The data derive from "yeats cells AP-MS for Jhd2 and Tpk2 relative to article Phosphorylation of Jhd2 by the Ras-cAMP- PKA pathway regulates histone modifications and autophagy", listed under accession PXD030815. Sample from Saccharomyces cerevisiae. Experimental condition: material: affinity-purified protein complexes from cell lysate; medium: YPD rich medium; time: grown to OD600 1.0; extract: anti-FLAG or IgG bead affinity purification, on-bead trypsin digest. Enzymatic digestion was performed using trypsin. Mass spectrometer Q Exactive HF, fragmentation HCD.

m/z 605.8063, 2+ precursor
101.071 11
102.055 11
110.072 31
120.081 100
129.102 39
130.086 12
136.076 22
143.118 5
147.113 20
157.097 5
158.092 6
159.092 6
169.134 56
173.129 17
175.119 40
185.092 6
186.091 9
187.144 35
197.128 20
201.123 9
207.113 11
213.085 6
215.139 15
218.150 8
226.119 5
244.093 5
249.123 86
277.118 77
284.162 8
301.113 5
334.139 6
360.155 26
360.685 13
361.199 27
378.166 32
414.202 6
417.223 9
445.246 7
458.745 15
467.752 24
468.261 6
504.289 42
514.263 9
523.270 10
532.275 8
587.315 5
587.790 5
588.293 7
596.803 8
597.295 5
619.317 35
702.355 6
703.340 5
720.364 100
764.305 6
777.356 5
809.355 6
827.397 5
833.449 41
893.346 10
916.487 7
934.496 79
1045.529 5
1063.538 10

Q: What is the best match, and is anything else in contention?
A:
1. FETLTDSNKR (confidence 99%)

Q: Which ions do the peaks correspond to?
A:
Imm-E: 102.055
Imm-F: 120.081
y1-17: 158.092
y1: 175.119
int. TL-28: 187.144
int. TL-18: 197.128
int. TL: 215.139
a2: 249.123
b2: 277.118
b3-18: 360.155
y6^2: 360.685
b3: 378.166
y8-18^2: 458.745
y8^2: 467.752
y4: 504.289
y9-18^2: 523.270
y9^2: 532.275
p-18^2: 596.803
p-17^2: 597.295
y5: 619.317
y6-18: 702.355
y6-17: 703.340
y6: 720.364
y7: 833.449
y8-18: 916.487
y8: 934.496
y9-18: 1045.529
y9: 1063.538

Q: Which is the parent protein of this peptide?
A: Zuotin (ZUO1, P32527), residues 152 to 161.

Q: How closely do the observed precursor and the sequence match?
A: Against the calculated m/z of 605.8068, the error is -0.8 ppm.

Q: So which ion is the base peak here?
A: The identity of the m/z 720.364 peak is y6: the last 6 residues (TDSNKR), charge 1+.

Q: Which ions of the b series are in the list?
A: b2 and b3.